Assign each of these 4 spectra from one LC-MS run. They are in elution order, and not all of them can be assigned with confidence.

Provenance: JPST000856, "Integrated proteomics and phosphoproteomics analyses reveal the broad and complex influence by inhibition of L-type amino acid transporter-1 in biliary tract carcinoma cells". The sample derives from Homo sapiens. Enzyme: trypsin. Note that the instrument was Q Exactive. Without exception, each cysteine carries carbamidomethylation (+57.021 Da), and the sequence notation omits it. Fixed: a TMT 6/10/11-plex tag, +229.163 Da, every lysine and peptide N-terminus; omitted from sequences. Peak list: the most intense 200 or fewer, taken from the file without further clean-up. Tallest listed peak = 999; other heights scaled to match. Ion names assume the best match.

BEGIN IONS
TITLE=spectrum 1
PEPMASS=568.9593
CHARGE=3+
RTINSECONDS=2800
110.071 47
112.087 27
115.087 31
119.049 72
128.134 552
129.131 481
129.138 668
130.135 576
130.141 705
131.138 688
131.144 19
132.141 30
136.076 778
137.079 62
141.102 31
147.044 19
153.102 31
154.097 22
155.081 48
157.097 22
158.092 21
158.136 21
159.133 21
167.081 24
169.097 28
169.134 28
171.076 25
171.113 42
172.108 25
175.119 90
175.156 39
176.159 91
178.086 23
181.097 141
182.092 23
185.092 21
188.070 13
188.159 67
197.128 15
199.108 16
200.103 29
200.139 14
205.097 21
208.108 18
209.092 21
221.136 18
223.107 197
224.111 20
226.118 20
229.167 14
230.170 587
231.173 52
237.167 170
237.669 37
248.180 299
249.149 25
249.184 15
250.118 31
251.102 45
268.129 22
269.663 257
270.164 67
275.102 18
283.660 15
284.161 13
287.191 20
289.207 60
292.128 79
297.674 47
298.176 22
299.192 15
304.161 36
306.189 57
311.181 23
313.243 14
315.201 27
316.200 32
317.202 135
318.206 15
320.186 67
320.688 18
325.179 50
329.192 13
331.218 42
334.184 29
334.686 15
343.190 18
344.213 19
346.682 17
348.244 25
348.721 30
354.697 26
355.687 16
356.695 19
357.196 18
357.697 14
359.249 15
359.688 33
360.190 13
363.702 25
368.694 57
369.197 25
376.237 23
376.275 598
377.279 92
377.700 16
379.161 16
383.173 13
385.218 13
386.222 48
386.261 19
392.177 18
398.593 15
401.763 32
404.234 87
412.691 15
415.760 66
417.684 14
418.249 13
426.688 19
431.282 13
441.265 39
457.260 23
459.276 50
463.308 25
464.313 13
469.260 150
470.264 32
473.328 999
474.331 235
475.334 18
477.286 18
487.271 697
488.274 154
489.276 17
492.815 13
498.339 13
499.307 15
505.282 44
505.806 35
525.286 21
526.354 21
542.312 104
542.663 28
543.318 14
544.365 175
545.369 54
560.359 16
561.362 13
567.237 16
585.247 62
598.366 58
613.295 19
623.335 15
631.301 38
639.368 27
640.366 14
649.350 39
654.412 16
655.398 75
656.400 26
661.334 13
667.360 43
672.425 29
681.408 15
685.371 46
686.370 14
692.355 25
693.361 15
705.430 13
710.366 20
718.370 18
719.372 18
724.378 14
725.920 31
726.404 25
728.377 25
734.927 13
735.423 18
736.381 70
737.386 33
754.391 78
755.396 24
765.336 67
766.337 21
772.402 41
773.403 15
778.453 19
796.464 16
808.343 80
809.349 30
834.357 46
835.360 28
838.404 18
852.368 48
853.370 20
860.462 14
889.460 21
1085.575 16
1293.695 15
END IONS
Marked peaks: 376.275: y1 +K; 473.328: y2 +P; 237.167: y2(2+); 544.365: y3 +A; 672.425: y4 +Q; 418.249: y5(2+) +Y; 317.202: b1 +S; 404.234: b2 +S; 585.247: b3 +T[Phospho]; 359.249: y1-NH3; 526.354: y3-H2O; 654.412: y4-H2O; 655.398: y4-NH3; 386.222: b2-H2O; 487.271: b3-H3PO4; 567.237: b3-H2O; 685.371: b5-H3PO4; 765.336: b5-H2O; 772.402: b6-H3PO4; 852.368: b6-H2O; 289.207: a1; 376.237: a2; 141.102: int(AP-CO); 169.097: int(AP); 171.113: int(PT-CO); 172.108: int(QA-CO); 181.097: int(PT-H2O); 199.108: int(PT); 200.103: int(QA); 223.107: int(SY-CO); 251.102: int(SY); 292.128: int(YQ); 379.161: int(SYQ); 136.076: imm. Y; 230.170: cleaved tag; 128.134: reporter; 129.131: reporter; 129.138: reporter; 130.135: reporter; 130.141: reporter; 131.138: reporter; 131.144: reporter; 132.141: reporter iso1; 137.079: imm. Y iso1; 224.111: int(SY-CO) iso1; 231.173: cleaved tag iso1; 237.669: y2(2+) iso1; 318.206: b1 iso1; 377.279: y1 iso1; 474.331: y2 iso1; 475.334: y2 iso2; 488.274: b3-H3PO4 iso1; 489.276: b3-H3PO4 iso2; 545.369: y3 iso1; 656.400: y4-NH3 iso1; 686.370: b5-H3PO4 iso1; 766.337: b5-H2O iso1; 773.403: b6-H3PO4 iso1; 853.370: b6-H2O iso1
Best candidate: SST[Phospho]PTSYQAPK [probable, 85%]; else SSTPT[Phospho]SYQAPK [outside chance, 10%]
Same sequence; the site is what is uncertain.
Share of listed intensity explained: 69%
Protein match: Actin-binding LIM protein 3 (ABLIM3, O94929)
Protein's organism: Homo sapiens

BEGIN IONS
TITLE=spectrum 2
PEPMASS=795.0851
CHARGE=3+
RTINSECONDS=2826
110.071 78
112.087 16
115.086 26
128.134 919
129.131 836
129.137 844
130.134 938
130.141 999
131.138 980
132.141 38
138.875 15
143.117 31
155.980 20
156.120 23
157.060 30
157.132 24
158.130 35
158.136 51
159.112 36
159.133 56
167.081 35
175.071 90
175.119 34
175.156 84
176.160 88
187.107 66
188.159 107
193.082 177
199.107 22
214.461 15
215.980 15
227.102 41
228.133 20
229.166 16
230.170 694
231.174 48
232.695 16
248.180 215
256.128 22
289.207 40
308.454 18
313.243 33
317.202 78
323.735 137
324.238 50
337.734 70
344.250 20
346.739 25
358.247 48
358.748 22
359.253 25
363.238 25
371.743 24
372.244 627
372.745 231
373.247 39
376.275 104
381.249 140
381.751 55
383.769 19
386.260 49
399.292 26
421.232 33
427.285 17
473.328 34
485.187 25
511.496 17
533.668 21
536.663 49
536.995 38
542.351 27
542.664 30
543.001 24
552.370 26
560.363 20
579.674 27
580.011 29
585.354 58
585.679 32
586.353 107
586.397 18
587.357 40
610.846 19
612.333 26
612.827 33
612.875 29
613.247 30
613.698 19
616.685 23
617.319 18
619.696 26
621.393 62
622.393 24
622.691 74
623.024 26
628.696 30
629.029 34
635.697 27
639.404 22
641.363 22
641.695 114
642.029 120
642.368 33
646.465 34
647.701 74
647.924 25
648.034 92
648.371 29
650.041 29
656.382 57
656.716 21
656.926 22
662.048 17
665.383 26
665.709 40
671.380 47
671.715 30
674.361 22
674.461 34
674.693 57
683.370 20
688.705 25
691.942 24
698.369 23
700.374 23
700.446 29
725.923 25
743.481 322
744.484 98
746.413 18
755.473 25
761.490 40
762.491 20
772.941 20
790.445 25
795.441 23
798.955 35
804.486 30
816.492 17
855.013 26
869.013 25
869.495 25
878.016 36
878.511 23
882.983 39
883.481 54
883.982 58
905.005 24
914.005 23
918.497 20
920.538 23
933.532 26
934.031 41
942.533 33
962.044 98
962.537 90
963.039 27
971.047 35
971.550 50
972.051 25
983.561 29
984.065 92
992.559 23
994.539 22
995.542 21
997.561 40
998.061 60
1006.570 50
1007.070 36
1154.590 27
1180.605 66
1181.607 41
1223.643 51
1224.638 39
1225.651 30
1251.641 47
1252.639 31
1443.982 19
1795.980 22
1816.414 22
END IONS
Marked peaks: 193.082: y2 +SS; 317.202: b1 +S; 674.461: b2 +K; 337.734: b2(2+); 421.232: b3(2+) +S[Phospho]; 175.071: y2-H2O; 743.481: b3-H3PO4; 372.244: b3-H3PO4(2+); 647.924: b6-H3PO4(2+); 804.486: b9-H3PO4(2+); 869.013: b10-H3PO4(2+); 933.532: b11-H3PO4(2+); 962.044: b12-H3PO4(2+); 997.561: b13-H3PO4(2+); 289.207: a1; 646.465: a2; 228.133: int(GAV); 485.187: int(PEEE); 542.351: int(PKS); 552.370: int(PPK); 613.247: int(PEEEGA); 639.404: int(PPKS); 230.170: cleaved tag; 128.134: reporter; 129.131: reporter; 129.137: reporter; 130.134: reporter; 130.141: reporter; 131.138: reporter; 132.141: reporter iso1; 231.174: cleaved tag iso1; 372.745: b3-H3PO4(2+) iso1; 373.247: b3-H3PO4(2+) iso2; 744.484: b3-H3PO4 iso1; 934.031: b11-H3PO4(2+) iso1; 962.537: b12-H3PO4(2+) iso1; 963.039: b12-H3PO4(2+) iso2; 998.061: b13-H3PO4(2+) iso1
Best candidate: SKS[Phospho]PPKSPEEEGAVSS [favoured, 70%]; else SKSPPKS[Phospho]PEEEGAVSS [outside chance, 20%]
Same sequence; the site is what is uncertain.
Protein match: Serine/arginine-rich splicing factor 2 (SRSF2, Q01130)
Protein's organism: Homo sapiens

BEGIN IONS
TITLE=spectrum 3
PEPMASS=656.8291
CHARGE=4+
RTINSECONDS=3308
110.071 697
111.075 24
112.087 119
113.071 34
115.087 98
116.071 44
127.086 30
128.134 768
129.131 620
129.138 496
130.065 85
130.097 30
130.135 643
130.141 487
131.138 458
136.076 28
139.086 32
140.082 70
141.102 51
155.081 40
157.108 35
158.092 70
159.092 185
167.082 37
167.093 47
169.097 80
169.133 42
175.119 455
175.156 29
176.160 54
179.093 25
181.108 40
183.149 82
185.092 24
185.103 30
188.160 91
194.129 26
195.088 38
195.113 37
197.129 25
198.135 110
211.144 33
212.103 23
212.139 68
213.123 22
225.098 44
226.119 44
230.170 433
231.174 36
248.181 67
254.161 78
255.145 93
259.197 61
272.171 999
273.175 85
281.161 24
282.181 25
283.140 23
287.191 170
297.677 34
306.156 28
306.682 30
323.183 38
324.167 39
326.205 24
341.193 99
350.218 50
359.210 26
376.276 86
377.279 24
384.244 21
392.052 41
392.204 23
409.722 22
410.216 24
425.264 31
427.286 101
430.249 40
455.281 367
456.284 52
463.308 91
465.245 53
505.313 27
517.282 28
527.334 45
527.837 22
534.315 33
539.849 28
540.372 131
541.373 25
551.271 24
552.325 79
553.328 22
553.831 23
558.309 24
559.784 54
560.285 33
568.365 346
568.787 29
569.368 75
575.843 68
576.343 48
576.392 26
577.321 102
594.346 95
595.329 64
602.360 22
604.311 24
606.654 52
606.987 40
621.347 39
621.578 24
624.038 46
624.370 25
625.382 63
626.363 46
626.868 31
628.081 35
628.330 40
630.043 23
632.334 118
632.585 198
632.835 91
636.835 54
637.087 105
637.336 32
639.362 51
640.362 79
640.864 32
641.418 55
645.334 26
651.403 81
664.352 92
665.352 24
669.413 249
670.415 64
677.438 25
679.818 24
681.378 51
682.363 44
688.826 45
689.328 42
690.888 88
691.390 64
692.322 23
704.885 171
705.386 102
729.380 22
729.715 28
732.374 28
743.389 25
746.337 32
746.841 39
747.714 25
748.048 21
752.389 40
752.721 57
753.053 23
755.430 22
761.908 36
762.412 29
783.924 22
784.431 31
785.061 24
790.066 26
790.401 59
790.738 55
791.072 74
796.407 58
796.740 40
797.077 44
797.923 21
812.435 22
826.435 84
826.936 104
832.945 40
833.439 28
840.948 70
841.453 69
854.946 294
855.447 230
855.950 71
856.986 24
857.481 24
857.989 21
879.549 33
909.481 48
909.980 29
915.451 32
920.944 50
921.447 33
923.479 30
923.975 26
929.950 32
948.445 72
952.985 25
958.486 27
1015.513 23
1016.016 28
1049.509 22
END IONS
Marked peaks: 175.119: y1 +R; 272.171: y2 +P; 692.322: y5 +PRS[Phospho]; 287.191: b1 +G; 384.244: b2 +P; 455.281: b3 +A; 568.365: b4 +L; 669.413: b5 +T; 879.549: b7 +PI; 575.843: b9(2+) +RD; 640.362: b10(2+) +E; 704.885: b11(2+) +E; 797.923: b12(2+) +W; 826.435: b13(2+) +G; 854.946: b14(2+) +G; 923.479: b15(2+) +H; 1015.513: b17(2+) +SP; 729.380: b18(3+) +R; 157.108: y1-H2O; 158.092: y1-NH3; 254.161: y2-H2O; 255.145: y2-NH3; 341.193: y3-H3PO4; 594.346: y5-H3PO4; 297.677: y5-H3PO4(2+); 681.378: y6-H3PO4; 409.722: y7-H3PO4(2+); 559.784: y10-H3PO4(2+); 688.826: y12-H3PO4(2+); 746.337: y13-H3PO4(2+); 651.403: b5-H2O; 958.486: b16-NH3(2+); 259.197: a1; 427.286: a3; 540.372: a4; 641.418: a5; 632.334: prec-H3PO4(4+); 141.102: int(PA-CO); 167.082: int(SP-H2O); 167.093: int(GH-CO); 169.097: int(PA); 183.149: int(PI-CO); 185.092: int(SP); 195.088: int(GH); 211.144: int(PI); 225.098: int(HS); 282.181: int(PAL); 110.071: imm. H; 112.087: imm. R-NH3; 159.092: imm. W; 230.170: cleaved tag; 128.134: reporter; 129.131: reporter; 129.138: reporter; 130.135: reporter; 130.141: reporter; 131.138: reporter; 111.075: imm. H iso1; 231.174: cleaved tag iso1; 273.175: y2 iso1; 456.284: b3 iso1; 541.373: a4 iso1; 560.285: y10-H3PO4(2+) iso1; 569.368: b4 iso1; 576.343: b9(2+) iso1; 632.585: prec-H3PO4(4+) iso1; 632.835: prec-H3PO4(4+) iso2; 640.864: b10(2+) iso1; 670.415: b5 iso1; 689.328: y12-H3PO4(2+) iso1; 705.386: b11(2+) iso1; 729.715: b18(3+) iso1; 746.841: y13-H3PO4(2+) iso1; 826.936: b13(2+) iso1; 855.447: b14(2+) iso1; 855.950: b14(2+) iso2; 923.975: b15(2+) iso1; 1016.016: b17(2+) iso1
Best candidate: GPALTPIRDEEWGGHSPRS[Phospho]PR [probable, 90%]; else GPALTPIRDEEWGGHS[Phospho]PRSPR [outside chance, 10%]
Same sequence; the site is what is uncertain.
Share of listed intensity explained: 70%
Protein match: Lipolysis-stimulated lipoprotein receptor (LSR, Q86X29)
Protein's organism: Homo sapiens

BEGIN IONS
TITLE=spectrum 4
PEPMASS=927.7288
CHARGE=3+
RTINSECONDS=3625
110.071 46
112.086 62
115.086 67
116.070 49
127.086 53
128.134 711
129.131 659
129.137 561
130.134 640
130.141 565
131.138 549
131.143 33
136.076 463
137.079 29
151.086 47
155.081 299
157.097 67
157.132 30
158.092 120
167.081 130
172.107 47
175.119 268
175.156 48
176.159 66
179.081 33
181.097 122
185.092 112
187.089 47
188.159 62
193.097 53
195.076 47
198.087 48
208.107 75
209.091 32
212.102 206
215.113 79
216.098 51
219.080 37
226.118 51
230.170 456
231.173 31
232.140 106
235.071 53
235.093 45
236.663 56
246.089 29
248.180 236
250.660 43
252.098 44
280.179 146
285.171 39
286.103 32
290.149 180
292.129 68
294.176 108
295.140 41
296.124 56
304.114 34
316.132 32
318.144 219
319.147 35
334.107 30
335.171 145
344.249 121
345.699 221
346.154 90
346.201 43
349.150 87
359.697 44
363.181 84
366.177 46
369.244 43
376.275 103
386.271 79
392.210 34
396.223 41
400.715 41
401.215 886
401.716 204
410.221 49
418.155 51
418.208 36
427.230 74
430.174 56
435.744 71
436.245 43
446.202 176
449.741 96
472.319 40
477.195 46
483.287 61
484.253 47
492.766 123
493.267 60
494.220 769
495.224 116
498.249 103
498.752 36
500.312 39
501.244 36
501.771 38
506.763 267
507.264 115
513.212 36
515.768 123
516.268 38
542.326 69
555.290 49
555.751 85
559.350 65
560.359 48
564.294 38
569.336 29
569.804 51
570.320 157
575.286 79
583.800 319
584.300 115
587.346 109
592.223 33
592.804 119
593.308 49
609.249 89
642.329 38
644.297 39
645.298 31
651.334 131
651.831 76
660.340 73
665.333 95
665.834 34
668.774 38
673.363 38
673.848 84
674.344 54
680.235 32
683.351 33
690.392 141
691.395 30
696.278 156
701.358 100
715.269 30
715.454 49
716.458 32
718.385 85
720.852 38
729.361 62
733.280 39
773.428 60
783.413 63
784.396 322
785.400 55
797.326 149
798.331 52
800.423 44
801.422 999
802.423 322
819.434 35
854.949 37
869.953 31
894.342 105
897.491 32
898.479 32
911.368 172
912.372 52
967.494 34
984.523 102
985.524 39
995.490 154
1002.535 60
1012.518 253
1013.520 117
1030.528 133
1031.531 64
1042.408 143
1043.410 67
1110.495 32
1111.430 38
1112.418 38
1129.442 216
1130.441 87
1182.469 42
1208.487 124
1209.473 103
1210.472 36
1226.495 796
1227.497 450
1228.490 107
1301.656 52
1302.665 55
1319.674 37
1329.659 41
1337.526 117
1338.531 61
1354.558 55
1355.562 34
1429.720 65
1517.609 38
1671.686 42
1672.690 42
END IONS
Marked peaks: 175.119: y1 +R; 232.140: y2 +G; 363.181: y3 +M; 494.220: y4 +M; 609.249: y5 +D; 696.278: y6 +S; 797.326: y7 +T; 911.368: y8 +N; 1042.408: y9 +M; 1129.442: y10 +S; 1226.495: y11 +P; 1354.558: y12 +Q; 1517.609: y13 +Y; 1671.686: y15 +PG; 386.271: b1 +R; 500.312: b2 +N; 250.660: b2(2+); 587.346: b3 +S; 294.176: b3(2+); 718.385: b4 +M; 359.697: b4(2+); 1110.495: b7 +T[Phospho]PN; 555.751: b7(2+); 158.092: y1-NH3; 215.113: y2-NH3; 346.154: y3-NH3; 477.195: y4-NH3; 592.223: y5-NH3; 296.124: y5-H2O(2+); 894.342: y8-NH3; 1111.430: y10-H2O; 1112.418: y10-NH3; 1208.487: y11-H2O; 1209.473: y11-NH3; 1337.526: y12-NH3; 668.774: y12-H2O(2+); 483.287: b2-NH3; 569.336: b3-H2O; 570.320: b3-NH3; 285.171: b3-H2O(2+); 701.358: b4-NH3; 801.422: b5-H3PO4; 401.215: b5-H3PO4(2+); 898.479: b6-H3PO4; 449.741: b6-H3PO4(2+); 1012.518: b7-H3PO4; 506.763: b7-H3PO4(2+); 555.290: b8-H3PO4(2+); 583.800: b9-H3PO4(2+); 1329.659: b10-H3PO4; 665.333: b10-H3PO4(2+); 729.361: b11-H3PO4(2+); 472.319: a2; 559.350: a3; 690.392: a4; 127.086: int(PG-CO); 155.081: int(PG); 157.097: int(PS-CO); 167.081: int(PS-H2O); 185.092: int(PS); 198.087: int(NT-H2O); 212.102: int(PN); 216.098: int(NT); 219.080: int(SM); 226.118: int(QP); 246.089: int(MN); 286.103: int(TSD-H2O); 292.129: int(YQ); 304.114: int(TSD); 316.132: int(PSM); 318.144: int(PGY); 334.107: int(SDM); 349.150: int(GYQ); 366.177: int(PNPG); 418.155: int(NTSD); 430.174: int(PSMN); 446.202: int(PGYQ); 112.086: imm. R-NH3; 136.076: imm. Y; 230.170: cleaved tag; 128.134: reporter; 129.131: reporter; 129.137: reporter; 130.134: reporter; 130.141: reporter; 131.138: reporter; 131.143: reporter; 137.079: imm. Y iso1; 231.173: cleaved tag iso1; 319.147: int(PGY) iso1; 401.716: b5-H3PO4(2+) iso1; 495.224: y4 iso1; 507.264: b7-H3PO4(2+) iso1; 560.359: a3 iso1; 584.300: b9-H3PO4(2+) iso1; 665.834: b10-H3PO4(2+) iso1; 691.395: a4 iso1; 798.331: y7 iso1; 802.423: b5-H3PO4 iso1; 912.372: y8 iso1; 1013.520: b7-H3PO4 iso1; 1043.410: y9 iso1; 1130.441: y10 iso1; 1210.472: y11-NH3 iso1; 1227.497: y11 iso1; 1228.490: y11 iso2; 1338.531: y12-NH3 iso1; 1355.562: y12 iso1; 1672.690: y15 iso1
Best candidate: RNSMT[Phospho]PNPGYQPSMNTSDMMGR [secure, 99%]
Share of listed intensity explained: 74%
Protein match: AT-rich interactive domain-containing protein 1A (ARID1A, O14497)
Protein's organism: Homo sapiens